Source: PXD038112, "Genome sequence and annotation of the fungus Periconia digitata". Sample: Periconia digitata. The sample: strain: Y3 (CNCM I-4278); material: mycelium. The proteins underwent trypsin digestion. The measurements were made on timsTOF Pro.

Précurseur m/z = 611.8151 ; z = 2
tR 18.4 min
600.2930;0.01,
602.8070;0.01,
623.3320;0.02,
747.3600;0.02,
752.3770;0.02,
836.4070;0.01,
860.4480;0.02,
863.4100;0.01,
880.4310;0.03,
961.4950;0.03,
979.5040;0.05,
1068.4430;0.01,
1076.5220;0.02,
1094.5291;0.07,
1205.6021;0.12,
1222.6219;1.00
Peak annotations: 623.3320: y5+ | 752.3770: y6+ | 880.4310: y7+ | 979.5040: y8+ | 1094.5291: y9+ | 600.2930: b5+ | 747.3600: b6+ | 860.4480: b7+ | 961.4950: b8+ | 1076.5220: b9+ | 863.4100: y7-NH3+ | 602.8070: precursor-H2O++ | 1222.6219: precursor+
First choice: KDVQEFLTDK
P(correct): 0.99
Modifications: none; Precursor mass error: -6.9 ppm; Bonds covered: 9 of 9; Order not fixed by the main ion series: none